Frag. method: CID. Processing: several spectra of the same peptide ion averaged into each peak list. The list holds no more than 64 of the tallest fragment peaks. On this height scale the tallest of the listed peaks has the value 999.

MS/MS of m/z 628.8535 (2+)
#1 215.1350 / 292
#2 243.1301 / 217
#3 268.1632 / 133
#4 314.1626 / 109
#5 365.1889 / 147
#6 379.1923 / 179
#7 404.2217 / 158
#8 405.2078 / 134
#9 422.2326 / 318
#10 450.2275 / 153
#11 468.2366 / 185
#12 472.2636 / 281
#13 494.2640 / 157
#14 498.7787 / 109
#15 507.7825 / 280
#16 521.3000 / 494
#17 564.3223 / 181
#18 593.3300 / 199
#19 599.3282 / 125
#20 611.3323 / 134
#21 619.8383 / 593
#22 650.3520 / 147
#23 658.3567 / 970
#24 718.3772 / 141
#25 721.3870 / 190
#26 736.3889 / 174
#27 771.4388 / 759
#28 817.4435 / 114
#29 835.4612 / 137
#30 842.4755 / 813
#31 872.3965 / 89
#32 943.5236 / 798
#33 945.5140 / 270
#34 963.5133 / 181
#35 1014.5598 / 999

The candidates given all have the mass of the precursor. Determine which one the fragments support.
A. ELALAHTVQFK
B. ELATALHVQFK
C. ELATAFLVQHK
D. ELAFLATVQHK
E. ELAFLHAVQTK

Answer: B
Count the b and y ions that match: 12 for A, 16 for B, 9 for C, 7 for D and 7 for E.

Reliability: very strong, 99%
Peak labels: 215.1350: a_2, 243.1301: b_2, 314.1626: b_3, 365.1889: int(HVQ), 404.2217: y_3-H2O, 405.2078: y_3-NH3, 422.2326: y_3, 468.2366: b_5-H2O, 472.2636: y_8 2+, 498.7787: y_9-H2O 2+, 507.7825: y_9 2+, 521.3000: y_4, 564.3223: y_10 2+, 599.3282: b_6, 619.8383: parent-H2O 2+, 658.3567: y_5, 718.3772: b_7-H2O, 736.3889: b_7, 771.4388: y_6, 817.4435: b_8-H2O, 835.4612: b_8, 842.4755: y_7, 943.5236: y_8, 963.5133: b_9, 1014.5598: y_9